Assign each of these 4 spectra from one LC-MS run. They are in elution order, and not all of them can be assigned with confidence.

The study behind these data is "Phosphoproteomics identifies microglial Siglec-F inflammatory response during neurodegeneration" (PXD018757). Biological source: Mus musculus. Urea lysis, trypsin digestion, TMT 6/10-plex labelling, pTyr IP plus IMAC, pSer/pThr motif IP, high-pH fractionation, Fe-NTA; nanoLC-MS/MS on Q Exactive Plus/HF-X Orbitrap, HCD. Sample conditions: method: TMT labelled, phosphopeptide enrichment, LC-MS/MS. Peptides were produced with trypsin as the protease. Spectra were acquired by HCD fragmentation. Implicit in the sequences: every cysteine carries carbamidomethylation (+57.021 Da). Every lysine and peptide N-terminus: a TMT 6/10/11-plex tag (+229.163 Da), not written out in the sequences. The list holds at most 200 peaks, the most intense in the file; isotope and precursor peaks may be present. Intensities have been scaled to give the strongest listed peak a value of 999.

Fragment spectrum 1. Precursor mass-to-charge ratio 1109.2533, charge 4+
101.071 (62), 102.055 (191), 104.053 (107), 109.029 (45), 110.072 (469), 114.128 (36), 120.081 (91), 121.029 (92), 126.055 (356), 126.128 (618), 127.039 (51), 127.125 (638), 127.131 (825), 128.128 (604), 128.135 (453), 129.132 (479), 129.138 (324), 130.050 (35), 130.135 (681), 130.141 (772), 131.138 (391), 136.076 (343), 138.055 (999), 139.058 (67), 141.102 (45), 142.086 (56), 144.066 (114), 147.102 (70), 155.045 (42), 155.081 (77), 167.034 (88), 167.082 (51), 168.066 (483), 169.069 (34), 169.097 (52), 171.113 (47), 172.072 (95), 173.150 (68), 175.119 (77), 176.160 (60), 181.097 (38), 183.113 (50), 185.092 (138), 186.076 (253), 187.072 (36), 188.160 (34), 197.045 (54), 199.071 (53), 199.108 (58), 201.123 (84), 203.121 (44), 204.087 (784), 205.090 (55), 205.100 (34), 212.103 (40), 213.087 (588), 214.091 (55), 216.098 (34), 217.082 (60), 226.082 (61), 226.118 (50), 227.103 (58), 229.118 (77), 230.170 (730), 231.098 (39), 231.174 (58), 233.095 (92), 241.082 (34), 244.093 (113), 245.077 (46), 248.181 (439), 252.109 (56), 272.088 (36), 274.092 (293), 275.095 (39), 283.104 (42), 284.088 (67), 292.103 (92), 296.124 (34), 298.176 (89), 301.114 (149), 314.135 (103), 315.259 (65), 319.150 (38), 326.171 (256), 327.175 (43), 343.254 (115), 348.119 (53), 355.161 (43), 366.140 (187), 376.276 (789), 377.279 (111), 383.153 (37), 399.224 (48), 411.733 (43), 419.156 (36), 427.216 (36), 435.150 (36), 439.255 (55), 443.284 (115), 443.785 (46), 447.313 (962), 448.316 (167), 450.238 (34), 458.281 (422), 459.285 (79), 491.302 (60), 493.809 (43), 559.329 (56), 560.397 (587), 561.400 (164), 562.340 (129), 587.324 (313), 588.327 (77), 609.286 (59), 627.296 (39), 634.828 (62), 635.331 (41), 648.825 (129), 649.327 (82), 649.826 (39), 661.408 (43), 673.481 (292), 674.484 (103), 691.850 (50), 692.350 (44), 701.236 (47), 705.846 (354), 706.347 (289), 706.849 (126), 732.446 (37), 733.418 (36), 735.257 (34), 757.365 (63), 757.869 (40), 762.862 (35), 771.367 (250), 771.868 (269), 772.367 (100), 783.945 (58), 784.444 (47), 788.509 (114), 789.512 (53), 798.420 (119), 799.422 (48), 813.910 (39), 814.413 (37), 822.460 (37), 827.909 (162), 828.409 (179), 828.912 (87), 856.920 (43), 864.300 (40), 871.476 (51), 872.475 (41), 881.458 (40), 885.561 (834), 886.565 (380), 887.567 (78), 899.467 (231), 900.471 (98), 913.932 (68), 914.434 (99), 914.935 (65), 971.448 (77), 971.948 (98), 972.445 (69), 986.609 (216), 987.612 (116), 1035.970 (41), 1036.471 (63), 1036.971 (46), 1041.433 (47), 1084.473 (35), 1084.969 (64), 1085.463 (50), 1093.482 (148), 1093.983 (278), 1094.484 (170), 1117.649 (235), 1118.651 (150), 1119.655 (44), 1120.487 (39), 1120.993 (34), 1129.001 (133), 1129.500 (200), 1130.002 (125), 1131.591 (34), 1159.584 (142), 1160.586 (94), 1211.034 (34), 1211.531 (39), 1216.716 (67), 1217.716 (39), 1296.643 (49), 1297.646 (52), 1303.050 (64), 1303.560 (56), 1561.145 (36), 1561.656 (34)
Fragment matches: y1 at 376.276, y2 at 447.313, y3 at 560.397, y4 at 673.481, y5 at 788.509, y6 at 885.561, y6(2+) at 443.284, y7 at 986.609, y7(2+) at 493.809, y8 at 1117.649, y8(2+) at 559.329, y9 at 1216.716, b1 at 343.254, b2 at 458.281, b3 at 587.324, b5 at 798.420, b6 at 899.467, b8 at 1159.584, b9 at 1296.643, b9(2+) at 648.825, b10(2+) at 705.846, b11(2+) at 771.367, b12(2+) at 827.909, b14(2+) at 913.932, b15(2+) at 971.448, b16(2+) at 1035.970, b17(2+) at 1093.482, b18(2+) at 1129.001, b6-H2O at 881.458, b17-H2O(2+) at 1084.473, b17-NH3(2+) at 1084.969, b18-NH3(2+) at 1120.487, a1 at 315.259, a6 at 871.476, a8 at 1131.591, IG internal at 171.113, GN internal at 172.072, TP-H2O internal at 181.097, PD-CO internal at 185.092, DA internal at 187.072, SE-H2O internal at 199.071, TP internal at 199.108, EV-CO internal at 201.123, MT-CO internal at 205.100, PN internal at 212.103, PD internal at 213.087, NT internal at 216.098, SE internal at 217.082, NE-H2O internal at 226.082, EP internal at 227.103, EV internal at 229.118, MT internal at 233.095, NE internal at 244.093, DE internal at 245.077, HN internal at 252.109, EGN-H2O internal at 283.104, TPD-H2O internal at 296.124, EGN internal at 301.114, TPD internal at 314.135, PDI internal at 326.171, TPDI internal at 427.216, PDIL internal at 439.255, E immonium at 102.055, M immonium at 104.053, H immonium at 110.072, Y immonium at 136.076, cleaved tag at 230.170, reporter ion at 126.128, reporter ion at 127.125, reporter ion at 127.131, reporter ion at 128.128, reporter ion at 128.135, reporter ion at 129.132, reporter ion at 129.138, reporter ion at 130.135, reporter ion at 130.141, reporter ion at 131.138, PD internal+i at 214.091, cleaved tag+i at 231.174, PDI internal+i at 327.175, y1+i at 377.279, y6(2+)+i at 443.785, y2+i at 448.316, b2+i at 459.285, y3+i at 561.400, b3+i at 588.327, b9(2+)+i at 649.327, b9(2+)+2i at 649.826, y4+i at 674.484, b10(2+)+i at 706.347, b10(2+)+2i at 706.849, b11(2+)+i at 771.868, b11(2+)+2i at 772.367, y5+i at 789.512, b5+i at 799.422, b12(2+)+i at 828.409, b12(2+)+2i at 828.912, a6+i at 872.475, y6+i at 886.565, y6+2i at 887.567, b6+i at 900.471, b14(2+)+i at 914.434, b14(2+)+2i at 914.935, b15(2+)+i at 971.948, b15(2+)+2i at 972.445, y7+i at 987.612, b16(2+)+i at 1036.471, b16(2+)+2i at 1036.971, b17-NH3(2+)+i at 1085.463, b17(2+)+i at 1093.983, b17(2+)+2i at 1094.484, y8+i at 1118.651, y8+2i at 1119.655, b18-NH3(2+)+i at 1120.993, b18(2+)+i at 1129.500, b18(2+)+2i at 1130.002, b8+i at 1160.586, y9+i at 1217.716, b9+i at 1297.646
Proposed peptide: IDEPNTPYHNMIGDDEDAY(+79.97)SDSEGNEVMTPDILAK (medium); alternatively IDEPNTPYHNMIGDDEDAYSDS(+79.97)EGNEVMTPDILAK (very low); alternatively IDEPNTPYHNMIGDDEDAYS(+79.97)DSEGNEVMTPDILAK (very low)
The doubt is over which residue is modified.

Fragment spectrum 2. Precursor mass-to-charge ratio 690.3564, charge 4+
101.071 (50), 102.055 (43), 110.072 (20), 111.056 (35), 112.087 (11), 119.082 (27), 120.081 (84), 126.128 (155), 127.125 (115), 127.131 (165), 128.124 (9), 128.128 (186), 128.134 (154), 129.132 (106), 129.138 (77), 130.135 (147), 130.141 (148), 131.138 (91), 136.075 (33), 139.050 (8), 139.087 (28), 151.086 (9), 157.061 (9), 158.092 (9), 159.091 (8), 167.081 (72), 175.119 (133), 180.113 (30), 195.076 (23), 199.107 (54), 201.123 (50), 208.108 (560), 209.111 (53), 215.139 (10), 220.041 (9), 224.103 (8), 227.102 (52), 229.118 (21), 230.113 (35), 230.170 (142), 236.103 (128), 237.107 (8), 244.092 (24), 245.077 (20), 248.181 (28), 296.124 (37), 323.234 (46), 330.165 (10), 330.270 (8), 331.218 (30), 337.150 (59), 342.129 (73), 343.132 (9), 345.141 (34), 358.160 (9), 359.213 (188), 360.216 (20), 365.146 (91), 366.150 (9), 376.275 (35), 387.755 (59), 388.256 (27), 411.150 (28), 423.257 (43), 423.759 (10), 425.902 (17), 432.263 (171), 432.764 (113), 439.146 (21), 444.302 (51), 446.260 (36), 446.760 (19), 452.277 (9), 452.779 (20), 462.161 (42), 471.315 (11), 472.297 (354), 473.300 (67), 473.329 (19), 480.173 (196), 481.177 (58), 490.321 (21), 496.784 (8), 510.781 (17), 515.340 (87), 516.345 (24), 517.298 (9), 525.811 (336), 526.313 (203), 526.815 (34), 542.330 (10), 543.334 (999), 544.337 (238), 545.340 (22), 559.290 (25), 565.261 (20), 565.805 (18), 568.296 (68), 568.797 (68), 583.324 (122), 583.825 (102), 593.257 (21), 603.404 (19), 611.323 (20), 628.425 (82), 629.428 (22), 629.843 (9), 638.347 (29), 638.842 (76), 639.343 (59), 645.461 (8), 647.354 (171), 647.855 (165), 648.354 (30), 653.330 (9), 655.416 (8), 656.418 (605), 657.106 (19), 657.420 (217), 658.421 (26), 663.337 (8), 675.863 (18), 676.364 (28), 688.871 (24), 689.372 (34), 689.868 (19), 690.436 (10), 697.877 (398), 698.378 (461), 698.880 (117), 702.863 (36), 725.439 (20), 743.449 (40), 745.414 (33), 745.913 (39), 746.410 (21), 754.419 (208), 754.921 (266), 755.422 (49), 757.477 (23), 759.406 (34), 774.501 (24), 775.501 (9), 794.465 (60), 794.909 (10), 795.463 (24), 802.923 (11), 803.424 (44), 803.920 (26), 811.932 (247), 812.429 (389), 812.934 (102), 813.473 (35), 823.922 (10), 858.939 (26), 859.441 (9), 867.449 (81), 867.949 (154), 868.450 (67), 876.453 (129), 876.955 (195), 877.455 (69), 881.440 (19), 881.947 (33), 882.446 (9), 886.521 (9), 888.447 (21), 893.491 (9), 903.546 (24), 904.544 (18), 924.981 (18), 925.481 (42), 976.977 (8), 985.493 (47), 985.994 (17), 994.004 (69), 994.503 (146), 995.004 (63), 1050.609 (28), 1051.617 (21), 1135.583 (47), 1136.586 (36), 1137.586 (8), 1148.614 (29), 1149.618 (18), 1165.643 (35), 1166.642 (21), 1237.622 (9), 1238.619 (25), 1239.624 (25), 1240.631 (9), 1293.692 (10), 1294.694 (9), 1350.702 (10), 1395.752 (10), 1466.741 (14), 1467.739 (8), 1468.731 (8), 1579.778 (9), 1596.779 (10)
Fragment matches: y1 at 175.119, y3 at 645.461, y3(2+) at 323.234, y4 at 774.501, y4(2+) at 387.755, y5 at 903.546, y5(2+) at 452.277, y6 at 1050.609, y6(2+) at 525.811, y7 at 1165.643, y7(2+) at 583.324, y8 at 1293.692, y8(2+) at 647.354, y9(2+) at 697.877, y10(2+) at 754.419, y11(2+) at 811.932, y12(2+) at 876.453, y13(2+) at 924.981, b1 at 359.213, b2 at 472.297, b3 at 543.334, b4 at 656.418, b5 at 743.449, y1-NH3 at 158.092, y4-NH3 at 757.477, y5-NH3 at 886.521, y6-NH3(2+) at 517.298, y7-NH3 at 1148.614, y8-H2O(2+) at 638.347, y8-NH3(2+) at 638.842, y10-H2O(2+) at 745.414, y11-H2O(2+) at 802.923, y11-NH3(2+) at 803.424, y12-H2O(2+) at 867.449, y12-NH3(2+) at 867.949, b5-H2O at 725.439, a1 at 331.218, a2 at 444.302, a3 at 515.340, a4 at 628.425, PE-CO internal at 199.107, LS internal at 201.123, LT internal at 215.139, PE internal at 227.102, DL internal at 229.118, TQ internal at 230.113, QD internal at 244.092, ED internal at 245.077, DLT internal at 330.165, PED internal at 342.129, TQD internal at 345.141, EDL internal at 358.160, Q immonium at 101.071, E immonium at 102.055, R-NH3 immonium at 112.087, F immonium at 120.081, cleaved tag at 230.170, reporter ion at 126.128, reporter ion at 127.125, reporter ion at 127.131, reporter ion at 128.124, reporter ion at 128.128, reporter ion at 128.134, reporter ion at 129.132, reporter ion at 129.138, reporter ion at 130.135, reporter ion at 130.141, reporter ion at 131.138, PED internal+i at 343.132, b1+i at 360.216, y4(2+)+i at 388.256, b2+i at 473.300, a3+i at 516.345, y6(2+)+i at 526.313, y6(2+)+2i at 526.815, b3+i at 544.337, b3+2i at 545.340, y7(2+)+i at 583.825, a4+i at 629.428, y8-NH3(2+)+i at 639.343, y8(2+)+i at 647.855, y8(2+)+2i at 648.354, b4+i at 657.420, b4+2i at 658.421, y9(2+)+i at 698.378, y9(2+)+2i at 698.880, y10-H2O(2+)+i at 745.913, y10-H2O(2+)+2i at 746.410, y10(2+)+i at 754.921, y10(2+)+2i at 755.422, y4+i at 775.501, y11-NH3(2+)+i at 803.920, y11(2+)+i at 812.429, y11(2+)+2i at 812.934, y12-NH3(2+)+i at 868.450, y12(2+)+i at 876.955, y12(2+)+2i at 877.455, y5+i at 904.544, y6+i at 1051.617, y7-NH3+i at 1149.618, y7+i at 1166.642, y8+i at 1294.694
Proposed peptide: ELALSS(+79.97)PEDLTQDFEELKR (high)
Modifications: phosphorylation on S6 | Mass error: +3.1 ppm

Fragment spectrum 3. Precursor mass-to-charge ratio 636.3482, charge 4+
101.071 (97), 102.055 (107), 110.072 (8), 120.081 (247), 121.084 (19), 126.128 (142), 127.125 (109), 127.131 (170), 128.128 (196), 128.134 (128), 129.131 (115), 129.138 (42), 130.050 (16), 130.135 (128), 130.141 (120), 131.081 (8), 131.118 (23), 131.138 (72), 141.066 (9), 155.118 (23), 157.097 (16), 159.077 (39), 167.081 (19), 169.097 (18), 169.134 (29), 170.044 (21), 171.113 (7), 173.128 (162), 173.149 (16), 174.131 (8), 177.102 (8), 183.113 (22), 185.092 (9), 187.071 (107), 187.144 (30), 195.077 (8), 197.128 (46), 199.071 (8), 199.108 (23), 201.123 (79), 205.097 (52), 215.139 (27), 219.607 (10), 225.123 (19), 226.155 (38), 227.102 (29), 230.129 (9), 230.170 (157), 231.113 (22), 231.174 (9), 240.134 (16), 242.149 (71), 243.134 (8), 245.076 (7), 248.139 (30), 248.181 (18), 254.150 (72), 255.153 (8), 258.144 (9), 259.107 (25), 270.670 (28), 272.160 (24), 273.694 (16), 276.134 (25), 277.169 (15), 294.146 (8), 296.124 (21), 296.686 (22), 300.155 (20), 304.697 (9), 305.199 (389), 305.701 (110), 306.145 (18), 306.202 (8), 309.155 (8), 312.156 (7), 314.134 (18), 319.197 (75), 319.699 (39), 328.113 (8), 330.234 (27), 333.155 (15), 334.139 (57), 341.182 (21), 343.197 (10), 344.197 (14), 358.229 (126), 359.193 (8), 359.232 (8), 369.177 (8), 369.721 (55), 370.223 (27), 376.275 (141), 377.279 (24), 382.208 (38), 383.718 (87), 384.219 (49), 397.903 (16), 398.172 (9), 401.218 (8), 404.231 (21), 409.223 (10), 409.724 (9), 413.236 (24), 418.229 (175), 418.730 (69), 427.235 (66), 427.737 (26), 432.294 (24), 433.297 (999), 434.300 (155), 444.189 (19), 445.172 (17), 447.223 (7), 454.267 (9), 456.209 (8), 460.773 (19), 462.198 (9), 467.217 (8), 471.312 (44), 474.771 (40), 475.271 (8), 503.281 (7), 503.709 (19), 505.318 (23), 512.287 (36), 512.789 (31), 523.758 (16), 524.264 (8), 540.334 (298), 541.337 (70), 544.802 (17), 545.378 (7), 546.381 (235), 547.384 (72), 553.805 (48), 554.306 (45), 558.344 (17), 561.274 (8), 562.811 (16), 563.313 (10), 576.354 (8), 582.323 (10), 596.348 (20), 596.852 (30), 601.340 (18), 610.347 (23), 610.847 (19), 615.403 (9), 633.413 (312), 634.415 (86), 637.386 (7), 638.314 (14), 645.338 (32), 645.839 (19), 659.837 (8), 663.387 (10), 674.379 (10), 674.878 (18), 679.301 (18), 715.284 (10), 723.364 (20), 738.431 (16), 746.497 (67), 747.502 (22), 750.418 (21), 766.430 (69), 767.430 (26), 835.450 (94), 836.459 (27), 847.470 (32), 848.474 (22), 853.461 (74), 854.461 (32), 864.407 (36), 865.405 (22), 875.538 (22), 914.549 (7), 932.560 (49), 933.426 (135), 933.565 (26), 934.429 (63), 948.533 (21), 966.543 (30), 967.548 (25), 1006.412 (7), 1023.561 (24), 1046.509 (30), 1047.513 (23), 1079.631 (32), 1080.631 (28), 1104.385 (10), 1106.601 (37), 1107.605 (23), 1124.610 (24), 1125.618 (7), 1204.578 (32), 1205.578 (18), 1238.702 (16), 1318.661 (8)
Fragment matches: y1 at 376.275, y2 at 433.297, y3 at 546.381, y3(2+) at 273.694, y4 at 633.413, y5 at 746.497, y6 at 875.538, y7 at 932.560, y8 at 1079.631, b1 at 358.229, b2 at 471.312, b3 at 638.314, b5 at 864.407, y4-H2O at 615.403, y7-H2O at 914.549, b3-H3PO4 at 540.334, b5-H3PO4 at 766.430, b6-H3PO4 at 853.461, b6-H2O at 933.426, b7-H3PO4 at 966.543, b7-H2O at 1046.509, b8-H3PO4 at 1023.561, b9-H3PO4 at 1124.610, b9-H2O at 1204.578, a1 at 330.234, GT-CO internal at 131.081, GT-H2O internal at 141.066, GT internal at 159.077, LG internal at 171.113, SL-CO internal at 173.128, FG-CO internal at 177.102, SL-H2O internal at 183.113, GE internal at 187.071, TL-CO internal at 187.144, TL-H2O internal at 197.128, PE-CO internal at 199.108, SL internal at 201.123, FG internal at 205.097, TL internal at 215.139, EL-H2O internal at 225.123, PE internal at 227.102, SLG-H2O internal at 240.134, LQ internal at 242.149, EL internal at 243.134, QF-CO internal at 248.139, LGT-H2O internal at 254.150, SLG internal at 258.144, LGT internal at 272.160, QF internal at 276.134, PES-H2O internal at 296.124, GEL internal at 300.155, PES internal at 314.134, QFG internal at 333.155, FGE internal at 334.139, TLQ internal at 343.197, SLGT internal at 359.193, FGEL internal at 447.223, QFGE internal at 462.198, Q immonium at 101.071, E immonium at 102.055, F immonium at 120.081, cleaved tag at 230.170, reporter ion at 126.128, reporter ion at 127.125, reporter ion at 127.131, reporter ion at 128.128, reporter ion at 128.134, reporter ion at 129.131, reporter ion at 129.138, reporter ion at 130.135, reporter ion at 130.141, reporter ion at 131.138, F immonium+i at 121.084, SL-CO internal+i at 174.131, cleaved tag+i at 231.174, LGT-H2O internal+i at 255.153, b1+i at 359.232, y1+i at 377.279, y2+i at 434.300, b3-H3PO4+i at 541.337, y3+i at 547.384, y4+i at 634.415, y5+i at 747.502, b5-H3PO4+i at 767.430, b6-H3PO4+i at 854.461, b5+i at 865.405, y7+i at 933.565, b6-H2O+i at 934.429, b7-H3PO4+i at 967.548, b7-H2O+i at 1047.513, y8+i at 1080.631, b9-H3PO4+i at 1125.618, b9-H2O+i at 1205.578
Proposed peptide: QLS(+79.97)PESLGTLQFGELSLGK (high)
Modifications: phosphorylation on S3 | Mass error: +5.5 ppm

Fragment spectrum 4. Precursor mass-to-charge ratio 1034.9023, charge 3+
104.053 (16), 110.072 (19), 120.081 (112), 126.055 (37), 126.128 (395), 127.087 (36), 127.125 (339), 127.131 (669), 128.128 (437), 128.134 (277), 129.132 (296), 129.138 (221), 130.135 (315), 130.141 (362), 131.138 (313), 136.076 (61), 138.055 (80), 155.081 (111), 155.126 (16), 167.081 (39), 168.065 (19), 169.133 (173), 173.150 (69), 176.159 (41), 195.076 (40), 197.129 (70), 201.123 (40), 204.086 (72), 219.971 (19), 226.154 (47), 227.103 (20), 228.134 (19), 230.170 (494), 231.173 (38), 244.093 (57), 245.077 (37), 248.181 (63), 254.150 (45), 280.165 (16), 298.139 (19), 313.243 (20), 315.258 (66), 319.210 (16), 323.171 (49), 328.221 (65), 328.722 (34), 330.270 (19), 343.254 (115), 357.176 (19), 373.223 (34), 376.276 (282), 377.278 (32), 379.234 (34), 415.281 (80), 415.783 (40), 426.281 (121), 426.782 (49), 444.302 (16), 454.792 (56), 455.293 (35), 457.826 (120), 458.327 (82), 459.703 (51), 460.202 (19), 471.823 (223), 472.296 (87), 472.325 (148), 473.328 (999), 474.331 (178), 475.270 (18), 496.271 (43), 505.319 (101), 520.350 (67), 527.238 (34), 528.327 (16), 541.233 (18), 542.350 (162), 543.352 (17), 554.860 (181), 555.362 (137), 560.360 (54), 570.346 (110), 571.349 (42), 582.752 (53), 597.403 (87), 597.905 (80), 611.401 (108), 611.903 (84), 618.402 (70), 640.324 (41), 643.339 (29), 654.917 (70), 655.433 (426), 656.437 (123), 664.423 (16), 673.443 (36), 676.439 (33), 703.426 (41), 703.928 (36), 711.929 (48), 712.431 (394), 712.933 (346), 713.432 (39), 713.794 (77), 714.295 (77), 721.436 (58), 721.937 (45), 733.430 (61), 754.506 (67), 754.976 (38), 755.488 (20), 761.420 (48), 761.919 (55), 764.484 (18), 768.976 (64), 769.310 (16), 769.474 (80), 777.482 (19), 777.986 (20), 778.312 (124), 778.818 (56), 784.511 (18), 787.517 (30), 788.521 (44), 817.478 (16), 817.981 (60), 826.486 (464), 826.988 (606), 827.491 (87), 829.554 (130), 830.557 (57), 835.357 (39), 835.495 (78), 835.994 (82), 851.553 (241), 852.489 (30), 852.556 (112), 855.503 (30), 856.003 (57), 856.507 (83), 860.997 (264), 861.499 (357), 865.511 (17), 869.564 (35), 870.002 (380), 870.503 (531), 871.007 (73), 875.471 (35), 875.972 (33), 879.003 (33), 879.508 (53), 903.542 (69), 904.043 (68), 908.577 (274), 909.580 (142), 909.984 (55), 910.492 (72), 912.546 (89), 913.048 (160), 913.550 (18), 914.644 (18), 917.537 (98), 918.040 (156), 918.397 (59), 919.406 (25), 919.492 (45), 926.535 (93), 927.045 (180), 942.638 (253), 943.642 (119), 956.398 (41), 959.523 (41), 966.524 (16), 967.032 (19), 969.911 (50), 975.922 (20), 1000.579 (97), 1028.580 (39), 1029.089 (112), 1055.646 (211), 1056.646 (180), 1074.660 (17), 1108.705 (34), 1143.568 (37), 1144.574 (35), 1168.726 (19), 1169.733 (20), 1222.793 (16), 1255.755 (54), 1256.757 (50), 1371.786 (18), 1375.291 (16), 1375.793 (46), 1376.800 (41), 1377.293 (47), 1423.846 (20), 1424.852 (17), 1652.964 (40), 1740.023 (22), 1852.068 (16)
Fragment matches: y1 at 376.276, y2 at 473.328, y3 at 640.324, y6(2+) at 475.270, b1 at 343.254, b2 at 472.296, b3 at 829.554, b3(2+) at 415.281, b4 at 942.638, b4(2+) at 471.823, b5(2+) at 520.350, b9(2+) at 761.420, b11(2+) at 875.471, y3-H3PO4 at 542.350, y4-H3PO4 at 655.433, y4-H3PO4(2+) at 328.221, y5-H3PO4 at 754.506, y6-H3PO4 at 851.553, y6-H3PO4(2+) at 426.281, y7-H3PO4 at 908.577, y7-H3PO4(2+) at 454.792, y8-H3PO4 at 1055.646, y8-H3PO4(2+) at 528.327, y9-H3PO4 at 1168.726, y10-H3PO4 at 1255.755, b6-H3PO4 at 1108.705, b6-H3PO4(2+) at 554.860, b7-H3PO4(2+) at 611.401, b8-H3PO4(2+) at 654.917, b9-H3PO4 at 1423.846, b9-H3PO4(2+) at 712.431, b10-H3PO4(2+) at 768.976, b11-H3PO4(2+) at 826.486, b12-H3PO4(2+) at 870.002, b12-H2O(2+) at 909.984, b13-H3PO4 at 1852.068, b13-H2O(2+) at 966.524, a1 at 315.258, a2 at 444.302, a4 at 914.644, GP-CO internal at 127.087, GP internal at 155.081, PV-CO internal at 169.133, PV internal at 197.129, IS internal at 201.123, GPV internal at 254.150, F immonium at 120.081, cleaved tag at 230.170, reporter ion at 126.128, reporter ion at 127.125, reporter ion at 127.131, reporter ion at 128.128, reporter ion at 128.134, reporter ion at 129.132, reporter ion at 129.138, reporter ion at 130.135, reporter ion at 130.141, reporter ion at 131.138, cleaved tag+i at 231.173, y4-H3PO4(2+)+i at 328.722, y1+i at 377.278, b3(2+)+i at 415.783, y6-H3PO4(2+)+i at 426.782, y7-H3PO4(2+)+i at 455.293, b4(2+)+i at 472.325, y2+i at 474.331, y3-H3PO4+i at 543.352, b6-H3PO4(2+)+i at 555.362, b7-H3PO4(2+)+i at 611.903, y4-H3PO4+i at 656.437, b9-H3PO4(2+)+i at 712.933, b9-H3PO4(2+)+2i at 713.432, b9(2+)+i at 761.919, b10-H3PO4(2+)+i at 769.474, b11-H3PO4(2+)+i at 826.988, b11-H3PO4(2+)+2i at 827.491, b3+i at 830.557, y6-H3PO4+i at 852.556, b12-H3PO4(2+)+i at 870.503, b12-H3PO4(2+)+2i at 871.007, b11(2+)+i at 875.972, y7-H3PO4+i at 909.580, b12-H2O(2+)+i at 910.492, b4+i at 943.642, b13-H2O(2+)+i at 967.032, y8-H3PO4+i at 1056.646, y9-H3PO4+i at 1169.733, y10-H3PO4+i at 1256.757, b9-H3PO4+i at 1424.852
Proposed peptide: IEKLPS(+79.97)ISDLDSIFGPVLS(+79.97)PK (high)
Modifications: phosphorylation on S6 and phosphorylation on S19 | Mass error: +5.7 ppm